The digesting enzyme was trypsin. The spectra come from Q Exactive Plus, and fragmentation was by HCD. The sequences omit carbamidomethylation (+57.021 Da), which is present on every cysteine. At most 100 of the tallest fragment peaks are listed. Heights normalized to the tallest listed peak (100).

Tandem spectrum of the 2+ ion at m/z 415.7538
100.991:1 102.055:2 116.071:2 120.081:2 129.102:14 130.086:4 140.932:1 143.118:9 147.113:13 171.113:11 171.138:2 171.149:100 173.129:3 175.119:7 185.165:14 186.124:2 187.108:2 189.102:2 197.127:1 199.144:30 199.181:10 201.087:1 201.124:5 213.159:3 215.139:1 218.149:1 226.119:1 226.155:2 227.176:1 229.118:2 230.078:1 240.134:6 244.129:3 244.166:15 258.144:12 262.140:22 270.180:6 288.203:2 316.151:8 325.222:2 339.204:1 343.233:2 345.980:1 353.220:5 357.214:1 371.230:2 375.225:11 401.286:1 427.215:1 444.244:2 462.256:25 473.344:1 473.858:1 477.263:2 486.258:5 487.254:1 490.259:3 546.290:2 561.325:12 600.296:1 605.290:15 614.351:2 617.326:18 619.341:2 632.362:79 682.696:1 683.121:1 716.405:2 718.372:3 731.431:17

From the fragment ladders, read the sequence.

With m/z 415.7538 and charge 2+, the precursor has a neutral mass of 829.493 Da.

y ladder (C-terminus first), start = water + proton (19.018):
y1 147.113: +128.095 = K
y2 262.140: +115.027 = D
y3 375.225: +113.085 = L/I
y4 462.256: +87.031 = S
y5 561.325: +99.069 = V
y6 632.362: +71.037 = A
y7 731.431: +99.069 = V
Remainder from the last y ion to MH+: 99.07 = V

b series, N-terminal end first, starting from the mass of a proton (1.007):
b2 199.144: +198.137 = a mass that would fit V + V
b3 270.180: +71.036 = A

The peptide VVAVSLDK is the match, with a theoretical mass of 829.491 Da. The ladders do not distinguish L from I.

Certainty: 0.99
Annotated peaks:
y_1-H2O	129.10
y_1-NH3	130.09
internal VA-CO	143.12
y_1	147.11
internal VA	171.11
a_2	171.15
internal SL-CO	173.13
internal VS	187.11
b_2	199.14
internal SL	201.12
internal LD	229.12
internal AVS-H2O	240.13
y_2-H2O	244.13
internal AVS	258.14
y_2	262.14
b_3	270.18
internal SLD	316.15
y_3-H2O	357.21
internal AVSL	371.23
y_3	375.23
y_4-H2O	444.24
y_4	462.26
y_5	561.33
y_6-H2O	614.35
y_6	632.36
y_7	731.43